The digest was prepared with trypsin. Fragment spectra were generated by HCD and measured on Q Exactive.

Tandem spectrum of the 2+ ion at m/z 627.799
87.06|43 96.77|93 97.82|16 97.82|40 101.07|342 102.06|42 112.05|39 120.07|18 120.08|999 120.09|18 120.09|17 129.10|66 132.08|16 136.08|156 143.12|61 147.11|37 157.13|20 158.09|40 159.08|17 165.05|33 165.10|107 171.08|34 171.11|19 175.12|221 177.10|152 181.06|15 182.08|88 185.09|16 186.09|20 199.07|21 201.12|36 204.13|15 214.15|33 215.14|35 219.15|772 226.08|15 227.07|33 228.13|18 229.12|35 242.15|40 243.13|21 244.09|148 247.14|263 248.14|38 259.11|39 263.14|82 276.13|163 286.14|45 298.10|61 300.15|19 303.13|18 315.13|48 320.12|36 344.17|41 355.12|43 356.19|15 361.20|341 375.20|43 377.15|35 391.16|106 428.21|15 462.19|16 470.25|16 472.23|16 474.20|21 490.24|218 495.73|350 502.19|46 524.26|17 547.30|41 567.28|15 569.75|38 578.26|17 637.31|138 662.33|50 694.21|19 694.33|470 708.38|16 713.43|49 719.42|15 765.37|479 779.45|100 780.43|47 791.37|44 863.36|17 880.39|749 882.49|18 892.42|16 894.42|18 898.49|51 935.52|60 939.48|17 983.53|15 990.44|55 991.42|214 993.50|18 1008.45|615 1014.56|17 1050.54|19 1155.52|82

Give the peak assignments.
175.12 is y1 +R, 361.20 is y2 +W, 490.24 is y3 +E, 637.31 is y4 +F, 694.33 is y5 +G, 880.39 is y7 +DA, 1008.45 is y8 +Q, 1155.52 is y9 +F, 578.26 is y9^2+, 247.14 is b2 +VF, 375.20 is b3 +Q, 158.09 is y1-17, 344.17 is y2-17, 990.44 is y8-18, 991.42 is y8-17, 495.73 is y8-18^2+, 569.75 is y9-17^2+, 219.15 is a2, 244.09 is internal QD, 276.13 is internal FQ, 315.13 is internal QDA, 391.16 is internal FQD, 101.07 is immonium Q, 102.06 is immonium E, 120.08 is immonium F

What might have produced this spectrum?
VFQDAGFEWR (99%)

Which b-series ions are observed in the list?
b2 and b3.

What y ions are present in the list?
y1, y2, y3, y4, y5, y7, y8 and y9.

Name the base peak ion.
That's immonium F at m/z 120.08, in other words the immonium ion of phenylalanine.

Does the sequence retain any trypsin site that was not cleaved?
No.